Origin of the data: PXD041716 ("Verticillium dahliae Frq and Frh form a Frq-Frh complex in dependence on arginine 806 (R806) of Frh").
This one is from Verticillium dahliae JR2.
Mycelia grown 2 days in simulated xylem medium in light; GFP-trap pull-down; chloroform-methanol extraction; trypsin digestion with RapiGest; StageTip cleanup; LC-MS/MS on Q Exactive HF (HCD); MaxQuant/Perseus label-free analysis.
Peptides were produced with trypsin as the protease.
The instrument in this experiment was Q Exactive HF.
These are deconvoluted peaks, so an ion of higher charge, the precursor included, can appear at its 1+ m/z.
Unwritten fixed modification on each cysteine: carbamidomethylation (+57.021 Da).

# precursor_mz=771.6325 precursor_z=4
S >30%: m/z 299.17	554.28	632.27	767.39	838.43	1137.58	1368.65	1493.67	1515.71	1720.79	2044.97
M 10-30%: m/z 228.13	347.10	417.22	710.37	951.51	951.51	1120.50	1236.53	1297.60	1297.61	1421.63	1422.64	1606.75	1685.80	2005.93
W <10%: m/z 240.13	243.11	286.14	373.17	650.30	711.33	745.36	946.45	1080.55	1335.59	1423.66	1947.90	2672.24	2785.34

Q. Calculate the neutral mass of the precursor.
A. Applying (m/z − 1.00728) × 4 yields 3082.501 Da.

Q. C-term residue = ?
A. Residue: arginine (R).

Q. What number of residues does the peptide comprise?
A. The peptide has 29 residues.

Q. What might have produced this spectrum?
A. {"AQVLNQEQKPFDGLFACGELAGGVHGANR": "99%"}

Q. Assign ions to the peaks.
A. 417.22 (y4), 554.28 (y5), 710.37 (y7), 767.39 (y8), 838.43 (y9), 951.51 (y10), 1080.55 (y11), 1137.58 (y12), 1297.61 (y13), 1368.65 (y14), 1515.71 (y15), 1685.80 (y17), 1947.90 (y19), 2044.97 (y20), 2672.24 (y25), 2785.34 (y26), 299.17 (b3), 228.13 (QV internal), 243.11 (NQ internal), 286.14 (DGL internal), 347.10 (CGE internal)

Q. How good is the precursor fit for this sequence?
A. m/z calculated: 771.6334. Resulting error: -1.1 ppm.

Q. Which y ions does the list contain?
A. y4, y5, y7, y8, y9, y10, y11, y12, y13, y14, y15, y17, y19, y20, y25 and y26.

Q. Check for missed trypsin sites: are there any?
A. No missed sites.

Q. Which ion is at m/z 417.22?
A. Peak m/z 417.22 -> y4: the last 4 residues (GANR), charge 1+.